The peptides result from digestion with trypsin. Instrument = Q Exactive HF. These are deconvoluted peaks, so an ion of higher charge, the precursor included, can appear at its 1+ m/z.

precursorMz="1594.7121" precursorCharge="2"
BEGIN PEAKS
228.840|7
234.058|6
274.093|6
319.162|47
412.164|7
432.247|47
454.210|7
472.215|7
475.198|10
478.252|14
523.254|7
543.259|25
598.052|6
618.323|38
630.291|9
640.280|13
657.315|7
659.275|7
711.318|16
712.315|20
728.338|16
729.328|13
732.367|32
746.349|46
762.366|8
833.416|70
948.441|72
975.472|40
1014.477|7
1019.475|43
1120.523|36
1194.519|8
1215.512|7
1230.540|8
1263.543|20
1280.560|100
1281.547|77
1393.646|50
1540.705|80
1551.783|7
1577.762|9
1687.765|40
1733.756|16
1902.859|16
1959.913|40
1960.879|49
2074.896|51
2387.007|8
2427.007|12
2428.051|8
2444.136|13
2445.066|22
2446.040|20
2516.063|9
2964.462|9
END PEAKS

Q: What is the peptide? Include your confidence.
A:
  GTLSMANAGPNTNGSQFFIC(cam)TADTNWLDGK, high, 90%

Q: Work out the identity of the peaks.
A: 319.162 y3; 432.247 y4; 472.215 b5-H2O; 543.259 b6-H2O; 618.323 y5; 728.338 b8-H2O; 729.328 b8-NH3; 732.367 y6; 746.349 b8; 833.416 y7; 948.441 y8; 1014.477 b11; 1019.475 y9; 1120.523 y10; 1263.543 y11-NH3; 1280.560 y11; 1393.646 y12; 1540.705 y13; 1687.765 y14; 1902.859 y16; 1959.913 y17

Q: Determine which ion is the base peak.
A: The peak at m/z 1280.560 is y11: the last 11 residues (CTADTNWLDGK), charge 1+.